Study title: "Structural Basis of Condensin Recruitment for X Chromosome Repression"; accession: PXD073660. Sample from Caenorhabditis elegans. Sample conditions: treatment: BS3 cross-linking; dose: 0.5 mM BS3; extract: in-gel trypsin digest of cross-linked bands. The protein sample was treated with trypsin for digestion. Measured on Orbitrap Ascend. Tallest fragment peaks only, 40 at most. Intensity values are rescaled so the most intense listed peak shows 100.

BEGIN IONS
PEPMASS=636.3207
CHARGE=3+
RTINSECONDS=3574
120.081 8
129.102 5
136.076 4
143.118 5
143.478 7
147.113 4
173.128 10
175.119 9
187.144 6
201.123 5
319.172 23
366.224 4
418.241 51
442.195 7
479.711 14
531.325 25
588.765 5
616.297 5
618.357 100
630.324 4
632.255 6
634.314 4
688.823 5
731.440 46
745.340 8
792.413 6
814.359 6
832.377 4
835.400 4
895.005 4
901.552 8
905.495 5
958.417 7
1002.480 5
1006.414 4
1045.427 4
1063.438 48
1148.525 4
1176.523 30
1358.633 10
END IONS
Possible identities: {"IPEEFESC[Propionamide]GLLSIVGSR": 0.90}
Mods: propionamide on C8
Theoretical neutral mass: 1905.9506 Da
Cleavages seen: 11 of 16
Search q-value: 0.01
Source protein: Condensin complex subunit 1 (dpy-28, Q9U2M1)
Position in protein: 461-477
Species: Caenorhabditis elegans
Marked peaks:
ion	m/z
y1+	175.119
y3+	319.172
y4+	418.241
y5+	531.325
y6+	618.357
y7+	731.440
y7++	366.224
y9+	901.552
b5+	616.297
b6+	745.340
b7+	832.377
b8+	1006.414
b9+	1063.438
b10+	1176.523
b7-H2O+	814.359
b9-H2O+	1045.427
b12-H2O+	1358.633
a10+	1148.525
precursor-H2O+++	630.324
int(LS-CO)	173.128
int(LS)	201.123
int(PEEFE)	632.255
F immonium	120.081